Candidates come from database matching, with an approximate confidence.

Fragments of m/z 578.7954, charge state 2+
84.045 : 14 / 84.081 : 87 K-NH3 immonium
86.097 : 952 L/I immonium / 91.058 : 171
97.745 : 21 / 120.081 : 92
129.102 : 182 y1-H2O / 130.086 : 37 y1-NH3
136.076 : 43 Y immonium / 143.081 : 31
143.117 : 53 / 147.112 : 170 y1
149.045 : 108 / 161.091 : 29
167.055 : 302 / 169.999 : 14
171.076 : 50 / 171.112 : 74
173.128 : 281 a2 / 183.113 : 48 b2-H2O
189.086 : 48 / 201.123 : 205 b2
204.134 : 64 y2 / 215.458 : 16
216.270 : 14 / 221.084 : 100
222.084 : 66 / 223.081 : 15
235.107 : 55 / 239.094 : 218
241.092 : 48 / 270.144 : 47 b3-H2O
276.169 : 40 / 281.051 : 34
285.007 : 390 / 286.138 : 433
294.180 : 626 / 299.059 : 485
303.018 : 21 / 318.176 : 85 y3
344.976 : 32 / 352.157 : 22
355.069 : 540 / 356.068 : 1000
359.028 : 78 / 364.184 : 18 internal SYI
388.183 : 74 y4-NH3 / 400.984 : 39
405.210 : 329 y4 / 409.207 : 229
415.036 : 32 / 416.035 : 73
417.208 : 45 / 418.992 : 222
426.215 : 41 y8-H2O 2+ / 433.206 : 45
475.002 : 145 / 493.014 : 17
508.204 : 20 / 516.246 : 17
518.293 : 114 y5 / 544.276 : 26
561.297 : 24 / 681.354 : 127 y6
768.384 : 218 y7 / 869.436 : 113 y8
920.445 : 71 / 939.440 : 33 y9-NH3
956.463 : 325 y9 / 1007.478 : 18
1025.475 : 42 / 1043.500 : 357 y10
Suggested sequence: ISSTSYISNGK
Match confidence: 0.99
Share of listed intensity explained: 39% | Observed mass: 1155.576 Da | Stretches of unproven order: none

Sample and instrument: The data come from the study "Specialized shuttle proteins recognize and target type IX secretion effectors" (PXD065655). The sample comes from Flavobacterium johnsoniae. The digesting enzyme was trypsin. Tandem mass spectra were obtained on Q Exactive Plus. The software merged each recognised isotope cluster into one peak at charge 1.